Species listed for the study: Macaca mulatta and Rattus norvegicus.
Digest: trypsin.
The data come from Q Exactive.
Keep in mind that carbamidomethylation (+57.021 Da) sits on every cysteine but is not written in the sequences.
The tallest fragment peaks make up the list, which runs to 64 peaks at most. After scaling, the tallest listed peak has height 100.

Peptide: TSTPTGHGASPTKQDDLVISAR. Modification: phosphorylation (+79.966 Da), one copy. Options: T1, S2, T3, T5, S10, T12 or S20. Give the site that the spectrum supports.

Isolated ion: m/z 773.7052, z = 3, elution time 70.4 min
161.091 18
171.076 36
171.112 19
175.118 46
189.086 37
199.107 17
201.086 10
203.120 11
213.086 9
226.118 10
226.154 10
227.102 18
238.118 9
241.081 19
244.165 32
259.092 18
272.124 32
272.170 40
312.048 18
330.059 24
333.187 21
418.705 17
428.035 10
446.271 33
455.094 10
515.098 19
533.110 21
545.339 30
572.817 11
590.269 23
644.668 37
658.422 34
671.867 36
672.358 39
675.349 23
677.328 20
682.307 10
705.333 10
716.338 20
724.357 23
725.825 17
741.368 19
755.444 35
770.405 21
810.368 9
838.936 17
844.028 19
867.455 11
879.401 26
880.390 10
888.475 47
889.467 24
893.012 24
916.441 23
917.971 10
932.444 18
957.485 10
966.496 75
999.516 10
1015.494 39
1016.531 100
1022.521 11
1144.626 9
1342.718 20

S10 carries the modification: TSTPTGHGAS(ph)PTKQDDLVISAR. A fit to y12^2 at 671.867 and y12 at 1342.718 is obtained with S10 and not with T12. The observation of b7 at 682.307, b9 at 810.368 and y17^2 at 916.441 is consistent with S10 and inconsistent with T5. Localization to S10 is in line with b7 at 682.307, b9 at 810.368 and y17^2 at 916.441; localization to T3 is not.

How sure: secure
Peak assignments: 175.118 = y1; 333.187 = y3; 446.271 = y4; 545.339 = y5; 658.422 = y6; 888.475 = y8; 1016.531 = y9; 1144.626 = y10; 572.817 = y10^2; 1342.718 = y12; 671.867 = y12^2; 916.441 = y17^2; 677.328 = y19^3; 189.086 = b2; 682.307 = b7; 810.368 = b9; 755.444 = y7-H2O; 770.405 = y15-H3PO4^2; 838.936 = y16-H3PO4^2; 917.971 = y18-H3PO4^2; 966.496 = y19-H3PO4^2; 171.076 = b2-H2O; 272.124 = b3-H2O; 161.091 = a2; 171.112 = int(TP-CO); 199.107 = int(TP)